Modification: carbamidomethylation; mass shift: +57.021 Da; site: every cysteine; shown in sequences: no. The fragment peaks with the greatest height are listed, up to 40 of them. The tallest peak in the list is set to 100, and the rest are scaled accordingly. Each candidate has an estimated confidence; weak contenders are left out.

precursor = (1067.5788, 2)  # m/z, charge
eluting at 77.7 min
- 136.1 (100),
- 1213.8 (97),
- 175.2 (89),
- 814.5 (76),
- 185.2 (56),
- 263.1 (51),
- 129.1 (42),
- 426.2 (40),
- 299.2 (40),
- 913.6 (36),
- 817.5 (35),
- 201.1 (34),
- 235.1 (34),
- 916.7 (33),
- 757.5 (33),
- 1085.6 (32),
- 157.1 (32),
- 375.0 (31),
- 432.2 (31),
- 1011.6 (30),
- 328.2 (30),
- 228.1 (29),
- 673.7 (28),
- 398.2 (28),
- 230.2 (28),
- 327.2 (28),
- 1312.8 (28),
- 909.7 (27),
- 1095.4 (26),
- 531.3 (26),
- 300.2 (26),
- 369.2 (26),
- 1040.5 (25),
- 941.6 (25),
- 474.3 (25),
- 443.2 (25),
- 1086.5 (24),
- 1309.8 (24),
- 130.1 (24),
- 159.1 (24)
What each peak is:
- y1, 175.2
- y7, 757.5
- y8, 814.5
- y9, 913.6
- y11, 1085.6
- y13, 1213.8
- y14, 1312.8
- y1-H2O, 157.1
- y4-NH3, 443.2
- b6-H2O, 531.3
- y11 iso1, 1086.5
Peptide: YLGGSAATTVGATAVGPSIATLR
Confidence: good
Modifications: none
Intensity explained: 34%
Cleavages seen: 7 of 22
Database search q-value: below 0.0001
Taxon: Mycolicibacterium smegmatis
Stretches of unproven order: Y1-T9, G11-A12, T13-A14, P17-L22

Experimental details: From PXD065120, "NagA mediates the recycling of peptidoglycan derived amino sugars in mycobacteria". Species sampled: Mycolicibacterium smegmatis. Sample conditions: material: whole cells; medium: Middlebrook 7H9; time: mid-exponential phase (OD600 0.8); genotype: wild type. enzyme=trypsin. Instrument used: Orbitrap Fusion. Fragment m/z values are accurate only to about 0.5.